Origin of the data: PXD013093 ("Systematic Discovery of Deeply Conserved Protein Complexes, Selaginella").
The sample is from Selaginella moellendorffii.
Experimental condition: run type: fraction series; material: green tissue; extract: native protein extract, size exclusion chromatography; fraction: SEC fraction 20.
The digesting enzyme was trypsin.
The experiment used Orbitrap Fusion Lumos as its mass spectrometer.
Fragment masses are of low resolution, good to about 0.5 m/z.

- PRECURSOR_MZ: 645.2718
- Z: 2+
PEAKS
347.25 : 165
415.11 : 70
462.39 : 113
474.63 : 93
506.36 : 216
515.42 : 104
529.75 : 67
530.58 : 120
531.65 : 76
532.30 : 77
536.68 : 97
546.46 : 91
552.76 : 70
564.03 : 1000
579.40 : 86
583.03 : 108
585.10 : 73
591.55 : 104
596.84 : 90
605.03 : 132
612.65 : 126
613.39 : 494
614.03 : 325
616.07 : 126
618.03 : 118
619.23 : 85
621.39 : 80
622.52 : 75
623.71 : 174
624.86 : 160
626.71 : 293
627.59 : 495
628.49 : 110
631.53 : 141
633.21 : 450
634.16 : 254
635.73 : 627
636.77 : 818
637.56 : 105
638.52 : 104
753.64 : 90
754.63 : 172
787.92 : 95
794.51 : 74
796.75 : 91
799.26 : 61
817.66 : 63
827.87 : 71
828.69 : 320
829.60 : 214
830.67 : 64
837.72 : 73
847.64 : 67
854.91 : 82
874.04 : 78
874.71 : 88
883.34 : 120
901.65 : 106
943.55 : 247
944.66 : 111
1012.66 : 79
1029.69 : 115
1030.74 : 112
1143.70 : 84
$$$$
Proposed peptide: YPQM[Oxidation]YEDAEK (99%)
Mods: oxidation on M4
Mass error: +0.7 ppm
Observed mass: 1288.529 Da
Explained peaks: y3 347.25; y4 462.39; y8++ 515.42; b4 536.68; y9++ 564.03; y5 591.55; y6 754.63; b6 828.69; b6 iso1 829.60; y7 901.65; b7 943.55; b7 iso1 944.66; y8-NH3 1012.66; y8 1029.69; b9 1143.70